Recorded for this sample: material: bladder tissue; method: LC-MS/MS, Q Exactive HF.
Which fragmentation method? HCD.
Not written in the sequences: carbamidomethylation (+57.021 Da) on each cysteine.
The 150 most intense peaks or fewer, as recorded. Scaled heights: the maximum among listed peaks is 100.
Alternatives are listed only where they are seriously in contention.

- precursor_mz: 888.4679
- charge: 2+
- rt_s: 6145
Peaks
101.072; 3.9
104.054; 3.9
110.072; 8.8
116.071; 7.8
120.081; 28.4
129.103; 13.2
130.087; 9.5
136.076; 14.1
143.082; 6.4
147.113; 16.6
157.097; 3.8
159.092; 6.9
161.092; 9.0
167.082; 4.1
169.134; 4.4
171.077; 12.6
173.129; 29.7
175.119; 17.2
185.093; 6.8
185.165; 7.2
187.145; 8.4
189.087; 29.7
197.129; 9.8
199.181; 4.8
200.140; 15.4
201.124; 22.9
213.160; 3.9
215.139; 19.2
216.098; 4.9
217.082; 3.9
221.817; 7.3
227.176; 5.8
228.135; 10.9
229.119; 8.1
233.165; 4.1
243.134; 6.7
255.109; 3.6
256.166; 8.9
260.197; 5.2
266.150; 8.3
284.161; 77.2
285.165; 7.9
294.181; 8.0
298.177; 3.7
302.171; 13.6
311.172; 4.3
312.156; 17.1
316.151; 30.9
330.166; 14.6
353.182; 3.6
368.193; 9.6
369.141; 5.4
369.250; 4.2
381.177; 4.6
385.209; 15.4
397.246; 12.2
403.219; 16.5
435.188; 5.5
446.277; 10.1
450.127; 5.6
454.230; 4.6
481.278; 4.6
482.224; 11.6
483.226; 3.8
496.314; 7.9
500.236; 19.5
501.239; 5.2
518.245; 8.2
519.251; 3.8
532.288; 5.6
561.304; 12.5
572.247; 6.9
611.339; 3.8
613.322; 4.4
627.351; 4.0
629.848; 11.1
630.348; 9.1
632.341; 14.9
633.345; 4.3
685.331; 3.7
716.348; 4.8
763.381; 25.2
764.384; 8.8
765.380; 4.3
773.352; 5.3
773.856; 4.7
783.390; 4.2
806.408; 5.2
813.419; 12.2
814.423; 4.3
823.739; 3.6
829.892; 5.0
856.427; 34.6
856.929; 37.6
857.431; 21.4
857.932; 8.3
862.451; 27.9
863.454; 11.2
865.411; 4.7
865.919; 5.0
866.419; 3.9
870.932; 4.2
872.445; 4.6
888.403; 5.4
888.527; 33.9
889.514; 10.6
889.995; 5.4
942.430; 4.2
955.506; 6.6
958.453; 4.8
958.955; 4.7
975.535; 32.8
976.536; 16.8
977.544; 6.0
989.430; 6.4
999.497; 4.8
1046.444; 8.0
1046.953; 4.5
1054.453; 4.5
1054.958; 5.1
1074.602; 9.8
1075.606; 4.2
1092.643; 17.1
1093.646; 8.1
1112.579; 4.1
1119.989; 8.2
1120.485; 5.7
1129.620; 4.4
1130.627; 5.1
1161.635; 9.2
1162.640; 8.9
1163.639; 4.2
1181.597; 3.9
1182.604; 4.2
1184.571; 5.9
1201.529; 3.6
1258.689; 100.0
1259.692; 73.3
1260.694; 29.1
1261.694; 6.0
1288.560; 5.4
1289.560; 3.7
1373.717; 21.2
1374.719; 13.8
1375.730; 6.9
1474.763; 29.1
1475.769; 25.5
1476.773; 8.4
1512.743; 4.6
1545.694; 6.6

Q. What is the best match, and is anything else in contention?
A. STITDPSVIVMADWLK (very high)

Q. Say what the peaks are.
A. 1258.689 y11, 284.161 b3-H2O, 1259.692 y11 iso1, 975.535 y8, 189.087 b2, 1474.763 y13, 1260.694 y11 iso2, 862.451 y7, 1475.769 y13 iso1, 763.381 y6, 1373.717 y12, 500.236 b5-H2O, 215.139 internal-TI, 312.156 internal-ITD-H2O, 976.536 y8 iso1, 147.113 y1, 403.219 b4, 385.209 b4-H2O, 632.341 y5, 330.166 internal-ITD, 1374.719 y12 iso1, 302.171 b3, 129.103 y1-H2O, 171.077 b2-H2O, 561.304 y4, 397.246 internal-PSVI, 863.454 y7 iso1, 629.848 y11(2+), 446.277 y3, 1074.602 y9, 197.129 internal-TI-H2O, 130.087 y1-NH3, 1161.635 y10, 630.348 y11(2+) iso1, 161.092 a2, 1162.640 y10 iso1, 764.384 y6 iso1, 187.145 internal-TI-CO, 1476.773 y13 iso2, 518.245 b5, 496.314 internal-PSVIV, 285.165 b3-H2O iso1, 185.165 internal-VI-CO, 1375.730 y12 iso2, 159.092 imm. W, 185.093 internal-PS, 977.544 y8 iso2, 1261.694 y11 iso3, 260.197 y2, 501.239 b5-H2O iso1, 633.345 y5 iso1, 783.390 b8-H2O, 1075.606 y9 iso1, 1163.639 y10 iso2, 167.082 internal-PS-H2O, 627.351 internal-PSVIVM, 104.054 imm. M, 217.082 internal-TD, 213.160 internal-VI, 157.097 internal-PS-CO, 519.251 b5 iso1

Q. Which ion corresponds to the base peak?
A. You are looking at y11 at m/z 1258.689, which corresponds to the last 11 residues (PSVIVMADWLK), charge 1+.

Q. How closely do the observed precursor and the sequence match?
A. That is an error of +2.1 ppm, since the calculated m/z is 888.4660.